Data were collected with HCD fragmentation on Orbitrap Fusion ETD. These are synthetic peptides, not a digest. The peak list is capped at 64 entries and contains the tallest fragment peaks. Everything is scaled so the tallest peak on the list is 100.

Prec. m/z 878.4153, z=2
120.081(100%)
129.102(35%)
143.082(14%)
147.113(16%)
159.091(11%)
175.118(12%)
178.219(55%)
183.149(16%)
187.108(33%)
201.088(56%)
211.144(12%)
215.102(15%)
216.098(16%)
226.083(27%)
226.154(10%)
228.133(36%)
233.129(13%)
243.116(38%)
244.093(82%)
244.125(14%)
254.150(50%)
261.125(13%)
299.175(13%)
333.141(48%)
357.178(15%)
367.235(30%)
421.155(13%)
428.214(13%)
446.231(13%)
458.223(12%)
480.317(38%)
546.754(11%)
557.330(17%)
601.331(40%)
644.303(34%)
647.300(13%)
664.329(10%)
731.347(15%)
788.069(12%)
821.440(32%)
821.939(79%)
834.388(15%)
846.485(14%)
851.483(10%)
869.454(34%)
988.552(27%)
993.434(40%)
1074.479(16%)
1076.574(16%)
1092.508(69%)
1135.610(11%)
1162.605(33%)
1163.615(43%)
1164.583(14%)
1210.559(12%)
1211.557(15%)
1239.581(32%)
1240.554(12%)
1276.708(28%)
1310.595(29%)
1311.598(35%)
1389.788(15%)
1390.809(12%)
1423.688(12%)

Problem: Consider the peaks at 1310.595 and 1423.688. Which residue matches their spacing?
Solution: Delta = 113.093; match: leucine or isoleucine (L/I) (residue mass 113.084).

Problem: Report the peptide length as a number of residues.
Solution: It has 15 residues.

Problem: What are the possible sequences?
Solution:
* DVDKWSFDVFALNEA: 0.99

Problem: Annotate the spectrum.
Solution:
120.081	immonium F
159.091	immonium W
187.108	a2+
201.088	y2-H2O+
215.102	b2+
299.175	int(ALN)
333.141	y3+
357.178	int(LNE)
428.214	y4-H2O+
446.231	y4+
458.223	b4+
546.754	b9++
644.303	b5+
647.300	y6-NH3+
664.329	y6+
731.347	b6+
993.434	b8+
1074.479	b9-H2O+
1092.508	b9+
1239.581	b10+
1310.595	b11+
1311.598	b11+ isotope
1423.688	b12+

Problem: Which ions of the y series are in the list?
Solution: y3, y4 and y6.